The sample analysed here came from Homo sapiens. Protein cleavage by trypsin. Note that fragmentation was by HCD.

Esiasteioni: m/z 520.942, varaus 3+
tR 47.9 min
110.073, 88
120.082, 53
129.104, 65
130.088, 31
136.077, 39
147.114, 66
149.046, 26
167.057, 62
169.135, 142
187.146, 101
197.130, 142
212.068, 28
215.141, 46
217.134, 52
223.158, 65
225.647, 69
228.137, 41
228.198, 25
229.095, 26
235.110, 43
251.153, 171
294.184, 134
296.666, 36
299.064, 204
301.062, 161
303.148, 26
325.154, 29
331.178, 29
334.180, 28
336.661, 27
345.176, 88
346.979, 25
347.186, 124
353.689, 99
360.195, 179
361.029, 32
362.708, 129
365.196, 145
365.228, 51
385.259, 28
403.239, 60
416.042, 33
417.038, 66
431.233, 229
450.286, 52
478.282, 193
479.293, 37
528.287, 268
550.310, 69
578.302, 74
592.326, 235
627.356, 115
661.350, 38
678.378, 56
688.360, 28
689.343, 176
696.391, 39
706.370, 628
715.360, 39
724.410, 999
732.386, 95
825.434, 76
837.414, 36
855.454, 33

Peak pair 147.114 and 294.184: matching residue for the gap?
Gap 147.070: phenylalanine (F), residue mass 147.068.

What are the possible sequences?
HLNINNMPVYAFK [99%]

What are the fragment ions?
{"110.073": "imm(H)", "120.082": "imm(F)", "129.104": "y1-H2O", "130.088": "y1-NH3", "136.077": "imm(Y)", "147.114": "y1", "169.135": "internal-PV-CO", "197.130": "internal-PV", "223.158": "a2", "228.137": "internal-LN", "229.095": "internal-NN", "235.110": "internal-YA", "251.153": "b2", "294.184": "y2", "296.666": "b5²⁺", "334.180": "internal-VYA", "345.176": "b6-NH3²⁺", "347.186": "b3-H2O", "353.689": "b6²⁺", "360.195": "internal-PVY", "362.708": "y6²⁺", "365.196": "b3", "431.233": "internal-PVYA", "450.286": "a4", "478.282": "b4", "528.287": "y4", "578.302": "internal-PVYAF", "592.326": "b5", "627.356": "y5", "678.378": "a6", "688.360": "b6-H2O", "689.343": "b6-NH3", "706.370": "b6", "724.410": "y6", "837.414": "b7", "855.454": "y7"}

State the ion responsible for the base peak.
The annotation at m/z 724.410 is y6, which stands for the last 6 residues (PVYAFK), charge 1+.

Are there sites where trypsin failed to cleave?
No missed cleavages.

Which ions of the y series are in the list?
y1, y2, y4, y5, y6 and y7.

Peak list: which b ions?
b2, b3, b4, b5, b6 and b7.